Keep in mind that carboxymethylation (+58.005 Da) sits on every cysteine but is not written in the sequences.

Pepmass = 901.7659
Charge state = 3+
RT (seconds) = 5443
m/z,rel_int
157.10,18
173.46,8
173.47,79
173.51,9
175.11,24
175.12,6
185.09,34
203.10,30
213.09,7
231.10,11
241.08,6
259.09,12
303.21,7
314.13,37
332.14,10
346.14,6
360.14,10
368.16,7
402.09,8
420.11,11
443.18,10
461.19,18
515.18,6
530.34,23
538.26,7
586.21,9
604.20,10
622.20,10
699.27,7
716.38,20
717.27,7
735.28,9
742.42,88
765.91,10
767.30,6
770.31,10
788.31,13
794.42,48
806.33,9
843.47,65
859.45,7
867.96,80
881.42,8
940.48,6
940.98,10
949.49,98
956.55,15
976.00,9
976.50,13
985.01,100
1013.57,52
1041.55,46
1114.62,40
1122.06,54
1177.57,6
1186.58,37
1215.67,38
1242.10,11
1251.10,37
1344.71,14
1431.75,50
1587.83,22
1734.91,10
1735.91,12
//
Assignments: 157.10 [internal GV], 175.11 [a2], 175.12 [y1], 185.09 [b2-H2O], 203.10 [b2], 213.09 [internal PD], 231.10 [internal TE], 241.08 [internal EE-H2O], 259.09 [internal EE], 303.21 [y2], 314.13 [b3-H2O], 332.14 [b3], 346.14 [internal CLA], 360.14 [internal TEE], 368.16 [internal YFG], 402.09 [internal EEC-H2O], 420.11 [internal EEC], 443.18 [b4-H2O], 461.19 [b4], 530.34 [y4], 622.20 [b5], 716.38 [y13++], 717.27 [b6-H2O], 735.28 [b6], 742.42 [y6], 765.91 [y14++], 788.31 [b7-H2O], 794.42 [y15++], 806.33 [b7], 843.47 [y7], 859.45 [y16-NH3++], 867.96 [y16++], 940.48 [y17-H2O++], 940.98 [y17-H2O++ isotope], 949.49 [y17++], 956.55 [y8], 976.00 [y18-H2O++], 976.50 [y18-NH3++], 985.01 [y18++], 1013.57 [y9], 1041.55 [y19++], 1114.62 [y10], 1122.06 [y20++], 1177.57 [y21-H2O++], 1186.58 [y21++], 1215.67 [y11], 1242.10 [y22-H2O++], 1251.10 [y22++], 1344.71 [y12], 1431.75 [y13], 1587.83 [y15], 1734.91 [y16], 1735.91 [y16 isotope]
Candidate sequences:
- TTEECLAYFGVSETTGLTPDQVKR (confidence 99%)
Modifications: only the fixed ones | Chemical formula: C116H183N29O43S | Precursor mass error: +0.5 ppm | Explained intensity: 89% | Bond coverage: 20 of 23 | Measured neutral mass: 2702.276 Da | Residues whose order the peaks leave open: P19-D20, Q21-V22

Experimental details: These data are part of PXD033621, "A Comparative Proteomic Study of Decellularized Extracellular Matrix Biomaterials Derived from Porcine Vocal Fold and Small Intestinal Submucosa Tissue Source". This one is from Sus scrofa. Conditions of this sample: material: vocal fold; treatment: native (not decellularized). Peptides were generated by digestion with trypsin. Acquisition was done on Orbitrap Fusion.